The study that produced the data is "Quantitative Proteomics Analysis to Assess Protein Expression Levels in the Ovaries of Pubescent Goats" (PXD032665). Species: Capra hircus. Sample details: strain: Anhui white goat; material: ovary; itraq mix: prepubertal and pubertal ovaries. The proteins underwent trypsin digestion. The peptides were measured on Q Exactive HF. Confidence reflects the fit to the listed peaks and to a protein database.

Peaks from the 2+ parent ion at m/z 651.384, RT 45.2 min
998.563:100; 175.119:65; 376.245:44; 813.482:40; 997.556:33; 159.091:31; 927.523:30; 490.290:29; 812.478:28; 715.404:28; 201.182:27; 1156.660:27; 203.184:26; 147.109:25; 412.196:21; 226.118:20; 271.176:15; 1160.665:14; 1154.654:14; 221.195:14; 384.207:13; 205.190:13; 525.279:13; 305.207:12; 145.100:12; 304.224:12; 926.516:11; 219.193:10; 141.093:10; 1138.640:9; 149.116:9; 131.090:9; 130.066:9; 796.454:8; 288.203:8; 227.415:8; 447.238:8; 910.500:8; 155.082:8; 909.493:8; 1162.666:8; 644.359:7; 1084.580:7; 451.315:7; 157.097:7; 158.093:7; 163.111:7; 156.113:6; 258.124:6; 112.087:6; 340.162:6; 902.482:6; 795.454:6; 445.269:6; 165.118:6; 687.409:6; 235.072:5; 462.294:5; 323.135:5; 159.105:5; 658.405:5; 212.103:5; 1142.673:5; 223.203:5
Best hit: [iTRAQ8plex]-ANPGAWILR
Estimated probability: 99%
Molecular formula: C53[13C]7H96N17[15N]O14; Calculated monoisotopic mass: 1300.7559 Da; Matched intensity: 38%; Neutral mass: 1300.753 Da
Peaks accounted for:
112.087 → immonium R-NH3
158.093 → y1-NH3
159.091 → immonium W
175.119 → y1
226.118 → internal PGA
271.176 → y2-NH3
288.203 → y2
340.162 → internal NPGA
376.245 → b1
412.196 → internal PGAW
462.294 → a2
490.290 → b2
525.279 → internal PGAWI
658.405 → y5
687.409 → a5
715.404 → b5
795.454 → y7-NH3
812.478 → y7
909.493 → y8-NH3
910.500 → y8-NH3 iso1
926.516 → y8